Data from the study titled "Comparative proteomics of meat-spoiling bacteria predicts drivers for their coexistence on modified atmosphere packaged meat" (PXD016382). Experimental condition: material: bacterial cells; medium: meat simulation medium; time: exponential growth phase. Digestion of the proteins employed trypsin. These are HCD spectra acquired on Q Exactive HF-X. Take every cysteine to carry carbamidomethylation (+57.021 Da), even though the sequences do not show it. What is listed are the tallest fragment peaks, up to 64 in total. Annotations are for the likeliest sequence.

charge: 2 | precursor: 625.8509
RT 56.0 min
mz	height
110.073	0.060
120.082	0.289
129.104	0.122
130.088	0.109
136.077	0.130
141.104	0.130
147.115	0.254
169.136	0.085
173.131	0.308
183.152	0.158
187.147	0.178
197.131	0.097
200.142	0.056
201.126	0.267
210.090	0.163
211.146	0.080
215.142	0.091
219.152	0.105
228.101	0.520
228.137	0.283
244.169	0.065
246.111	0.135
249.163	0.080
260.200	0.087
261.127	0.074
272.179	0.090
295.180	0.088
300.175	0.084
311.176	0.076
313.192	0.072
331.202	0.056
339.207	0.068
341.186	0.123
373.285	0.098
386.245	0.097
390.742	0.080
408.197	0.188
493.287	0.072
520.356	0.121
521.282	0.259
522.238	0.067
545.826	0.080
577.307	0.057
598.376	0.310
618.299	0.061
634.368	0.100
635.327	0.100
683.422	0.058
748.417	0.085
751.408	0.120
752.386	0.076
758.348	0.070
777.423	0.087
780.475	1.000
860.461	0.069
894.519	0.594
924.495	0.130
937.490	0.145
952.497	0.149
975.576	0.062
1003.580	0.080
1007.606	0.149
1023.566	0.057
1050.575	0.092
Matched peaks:
147.115 → y(1)
751.408 → y(7)
937.490 → y(8)
1050.575 → y(9)
201.126 → b(2)
129.104 → y(1)-H2O
130.088 → y(1)-NH3
173.131 → a(2)
120.082 → imm F
Best candidate: TVIWEVTGAFK, 0.90
Mods: none | Calculated monoisotopic mass: 1249.6707 Da | Mass error: +13.2 ppm | Matched intensity: 18% | Backbone bonds with an ion: 4 of 10 | Protein match: dUTP diphosphatase (RAK27_03495, A0AAW9JQG0)